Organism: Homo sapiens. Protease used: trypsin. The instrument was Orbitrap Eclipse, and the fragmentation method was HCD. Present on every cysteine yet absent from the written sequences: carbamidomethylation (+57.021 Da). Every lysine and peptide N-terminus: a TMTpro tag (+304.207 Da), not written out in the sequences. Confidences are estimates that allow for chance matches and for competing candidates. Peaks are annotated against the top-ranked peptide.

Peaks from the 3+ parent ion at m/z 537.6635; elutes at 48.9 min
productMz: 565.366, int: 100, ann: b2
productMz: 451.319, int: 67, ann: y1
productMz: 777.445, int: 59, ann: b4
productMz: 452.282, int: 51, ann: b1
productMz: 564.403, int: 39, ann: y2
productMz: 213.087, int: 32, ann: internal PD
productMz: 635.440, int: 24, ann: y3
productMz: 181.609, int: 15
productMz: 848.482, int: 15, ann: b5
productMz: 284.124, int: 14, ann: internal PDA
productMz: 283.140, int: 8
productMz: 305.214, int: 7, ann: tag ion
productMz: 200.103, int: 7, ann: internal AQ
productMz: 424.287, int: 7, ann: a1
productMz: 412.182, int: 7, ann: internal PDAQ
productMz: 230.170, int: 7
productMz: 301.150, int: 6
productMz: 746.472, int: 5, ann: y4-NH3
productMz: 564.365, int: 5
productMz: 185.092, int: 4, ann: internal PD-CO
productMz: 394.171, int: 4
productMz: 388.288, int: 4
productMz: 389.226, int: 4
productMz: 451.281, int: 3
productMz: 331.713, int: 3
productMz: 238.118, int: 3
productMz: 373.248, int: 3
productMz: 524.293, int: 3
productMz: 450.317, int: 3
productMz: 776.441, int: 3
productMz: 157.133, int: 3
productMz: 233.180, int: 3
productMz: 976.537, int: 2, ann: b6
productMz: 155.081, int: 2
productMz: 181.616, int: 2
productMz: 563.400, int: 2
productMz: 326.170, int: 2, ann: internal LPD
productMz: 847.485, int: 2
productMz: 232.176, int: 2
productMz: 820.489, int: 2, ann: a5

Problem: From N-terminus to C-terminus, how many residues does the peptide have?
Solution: Residue count: 9.

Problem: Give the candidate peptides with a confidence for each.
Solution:
1. FLPDAQALK (prob. 99%)

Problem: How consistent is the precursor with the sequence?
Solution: Compared with the calculated m/z (537.6636), the error amounts to -0.1 ppm.

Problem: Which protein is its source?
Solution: Ubiquitin carboxyl-terminal hydrolase 34 (USP34, Q70CQ2), residues 1706 to 1714.

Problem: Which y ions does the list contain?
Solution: y1, y2 and y3.